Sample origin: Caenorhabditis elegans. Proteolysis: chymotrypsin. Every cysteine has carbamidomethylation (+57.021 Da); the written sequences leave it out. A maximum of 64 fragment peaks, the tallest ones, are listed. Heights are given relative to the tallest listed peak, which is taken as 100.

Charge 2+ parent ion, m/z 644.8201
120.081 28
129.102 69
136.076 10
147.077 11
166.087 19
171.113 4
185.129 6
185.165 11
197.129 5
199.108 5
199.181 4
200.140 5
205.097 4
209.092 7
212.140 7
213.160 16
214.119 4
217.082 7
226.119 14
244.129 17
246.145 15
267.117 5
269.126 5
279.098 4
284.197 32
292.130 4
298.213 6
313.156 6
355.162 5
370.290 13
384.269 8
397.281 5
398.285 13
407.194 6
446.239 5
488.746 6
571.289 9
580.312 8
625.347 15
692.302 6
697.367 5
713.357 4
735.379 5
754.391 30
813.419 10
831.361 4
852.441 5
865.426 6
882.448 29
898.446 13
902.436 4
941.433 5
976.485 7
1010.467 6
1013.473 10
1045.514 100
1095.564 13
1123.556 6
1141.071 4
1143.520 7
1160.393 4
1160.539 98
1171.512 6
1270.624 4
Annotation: 166.087 y1 +F | 313.156 y2 +F | 625.347 y5 +RVG | 754.391 y6 +E | 882.448 y7 +Q | 1045.514 y8 +Y | 1160.539 y9 +D | 244.129 b2 +KD | 407.194 b3 +Y | 976.485 b8 | 488.746 b8²⁺ | 1123.556 b9 +F | 865.426 y7-NH3 | 1143.520 y9-NH3 | 226.119 b2-H2O | 902.436 b7-NH3 | 1095.564 a9 | 205.097 internal-GF | 279.098 internal-DY | 292.130 internal-YQ | 120.081 imm F | 136.076 imm Y
Proposed peptide: KDYQERVGFF (prob. 99%)
Precursor error: +0.7 ppm | From protein: ATP synthase F(0) complex subunit B1, mitochondrial (asb-1, Q20053) | Residues: 177-186 | Organism: Caenorhabditis elegans | Measured neutral mass: 1287.626 Da